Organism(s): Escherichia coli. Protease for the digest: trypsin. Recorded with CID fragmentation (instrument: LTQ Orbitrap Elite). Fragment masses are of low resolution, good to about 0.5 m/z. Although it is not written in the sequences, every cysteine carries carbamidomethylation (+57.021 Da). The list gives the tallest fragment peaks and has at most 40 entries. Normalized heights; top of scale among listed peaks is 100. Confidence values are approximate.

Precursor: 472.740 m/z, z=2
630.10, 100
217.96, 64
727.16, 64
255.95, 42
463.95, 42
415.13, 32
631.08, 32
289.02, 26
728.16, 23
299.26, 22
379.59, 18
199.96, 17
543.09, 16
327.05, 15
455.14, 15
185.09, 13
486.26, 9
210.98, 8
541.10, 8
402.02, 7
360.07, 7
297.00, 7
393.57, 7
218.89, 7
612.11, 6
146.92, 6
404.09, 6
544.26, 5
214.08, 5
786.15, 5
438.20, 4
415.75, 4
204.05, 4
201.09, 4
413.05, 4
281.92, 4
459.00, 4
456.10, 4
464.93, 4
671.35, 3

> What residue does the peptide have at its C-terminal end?
Lysine (K).

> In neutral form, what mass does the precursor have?
Take the m/z, subtract 1.00728, multiply what remains by 2, and you get 943.465 Da.

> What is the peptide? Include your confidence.
DAKPEADAK
Confidence in the match: confident
Lower-ranked matches: none in contention

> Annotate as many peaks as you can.
630.10 y6, 217.96 y2, 727.16 b7, 463.95 prec-H2O^2+, 415.13 y8^2+, 631.08 y6 M+1, 728.16 b7 M+1, 379.59 y7^2+, 199.96 y2-H2O, 541.10 b5, 297.00 b3-H2O, 146.92 y1, 404.09 y4

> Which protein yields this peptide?
FKBP-type peptidyl-prolyl cis-trans isomerase FkpA (fkpA, P65765), residues 255 to 263.